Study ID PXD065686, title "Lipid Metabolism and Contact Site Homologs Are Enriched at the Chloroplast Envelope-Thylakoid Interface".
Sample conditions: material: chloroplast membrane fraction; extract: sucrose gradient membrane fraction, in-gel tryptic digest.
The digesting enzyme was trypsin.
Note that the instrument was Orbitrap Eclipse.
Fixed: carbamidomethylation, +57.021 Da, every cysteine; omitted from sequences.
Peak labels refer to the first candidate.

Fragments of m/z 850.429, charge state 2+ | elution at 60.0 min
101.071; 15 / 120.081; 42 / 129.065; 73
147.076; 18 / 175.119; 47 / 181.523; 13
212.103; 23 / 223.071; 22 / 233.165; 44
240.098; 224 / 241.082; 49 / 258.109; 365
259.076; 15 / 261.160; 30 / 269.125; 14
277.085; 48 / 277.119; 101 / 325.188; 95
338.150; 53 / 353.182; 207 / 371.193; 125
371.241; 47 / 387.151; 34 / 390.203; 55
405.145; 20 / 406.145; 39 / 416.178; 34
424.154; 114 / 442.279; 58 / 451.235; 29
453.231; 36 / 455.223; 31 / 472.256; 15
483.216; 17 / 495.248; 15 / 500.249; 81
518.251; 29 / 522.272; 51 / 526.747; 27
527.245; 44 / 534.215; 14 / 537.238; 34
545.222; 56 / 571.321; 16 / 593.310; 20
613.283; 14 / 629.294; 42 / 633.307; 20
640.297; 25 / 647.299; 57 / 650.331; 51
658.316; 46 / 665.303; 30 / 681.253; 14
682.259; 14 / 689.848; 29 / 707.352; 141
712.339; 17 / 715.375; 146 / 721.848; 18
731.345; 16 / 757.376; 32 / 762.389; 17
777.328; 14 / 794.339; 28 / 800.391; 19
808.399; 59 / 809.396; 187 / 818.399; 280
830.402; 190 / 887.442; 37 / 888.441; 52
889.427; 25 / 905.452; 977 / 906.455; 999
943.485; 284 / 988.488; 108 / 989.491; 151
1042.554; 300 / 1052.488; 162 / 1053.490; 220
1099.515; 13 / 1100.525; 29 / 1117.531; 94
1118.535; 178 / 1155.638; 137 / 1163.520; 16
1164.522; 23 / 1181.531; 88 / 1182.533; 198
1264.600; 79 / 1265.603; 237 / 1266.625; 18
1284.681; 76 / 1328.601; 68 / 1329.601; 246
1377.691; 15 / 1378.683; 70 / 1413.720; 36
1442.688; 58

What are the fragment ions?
[(101.071, "imm Q"), (175.119, "y1"), (269.125, "b3-H2O"), (371.241, "y3"), (387.151, "int. QEE"), (416.178, "b4"), (442.279, "y4"), (545.222, "b5"), (571.321, "y5"), (640.297, "b6-H2O"), (715.375, "y7"), (757.376, "b7"), (762.389, "y14-H2O++"), (830.402, "y8"), (943.485, "y9"), (1042.554, "y10"), (1155.638, "y11"), (1284.681, "y12"), (1413.720, "y13")]

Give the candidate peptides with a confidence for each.
ASQEEIVLDGSEAPVR (very strong)

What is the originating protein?
Tripeptidyl-peptidase 2 (KIW84_065364, A0A9D5A9N1, Pisum sativum), residues 878 to 893.

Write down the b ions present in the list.
b4, b5 and b7.

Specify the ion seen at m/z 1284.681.
The peak at m/z 1284.681 is y12: the last 12 residues (EIVLDGSEAPVR), charge 1+.